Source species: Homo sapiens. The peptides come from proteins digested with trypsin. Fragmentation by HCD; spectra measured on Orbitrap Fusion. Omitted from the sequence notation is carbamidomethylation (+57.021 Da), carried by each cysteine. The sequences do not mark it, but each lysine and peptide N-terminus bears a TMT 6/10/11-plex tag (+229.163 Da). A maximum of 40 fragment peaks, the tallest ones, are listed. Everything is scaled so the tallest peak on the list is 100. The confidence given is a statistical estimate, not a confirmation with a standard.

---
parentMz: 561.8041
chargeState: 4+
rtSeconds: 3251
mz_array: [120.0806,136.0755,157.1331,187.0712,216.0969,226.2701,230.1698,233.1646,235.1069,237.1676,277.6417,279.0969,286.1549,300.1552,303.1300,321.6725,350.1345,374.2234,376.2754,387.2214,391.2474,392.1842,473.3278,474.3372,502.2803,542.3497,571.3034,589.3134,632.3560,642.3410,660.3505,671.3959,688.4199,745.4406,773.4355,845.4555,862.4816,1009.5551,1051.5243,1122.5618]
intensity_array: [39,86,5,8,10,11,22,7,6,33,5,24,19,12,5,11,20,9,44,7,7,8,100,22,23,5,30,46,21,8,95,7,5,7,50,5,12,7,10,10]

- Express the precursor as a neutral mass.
  The value is 2243.187 Da, the product of (m/z − 1.00728) and 4.

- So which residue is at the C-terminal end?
  K (lysine).

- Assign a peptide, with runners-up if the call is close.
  {"SGQSALYDALFSSQSPK": "99%"}

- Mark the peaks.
  y1 376.28
y2 473.33
y2++ 237.17
y4 688.42
y6 862.48
y7 1009.56
b2 374.22
b3 502.28
b4 589.31
b5 660.35
b6 773.44
b8 1051.52
b9 1122.56
y3-H2O 542.35
y4-NH3 671.40
y6-NH3 845.46
b4-H2O 571.30
b5-H2O 642.34
a5 632.36
a6 745.44
internal DA 187.07
internal QS 216.10
internal FS 235.11
internal YD 279.10
internal DAL 300.16
internal SSQ 303.13
internal YDA 350.13
internal LYD 392.18
imm(F) 120.08
imm(Y) 136.08
tag ion 230.17

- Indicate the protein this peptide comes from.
  RanBP2-like and GRIP domain-containing protein 3 (RGPD3, A6NKT7), residues 381 to 397; number of other genes with the same peptide: 2.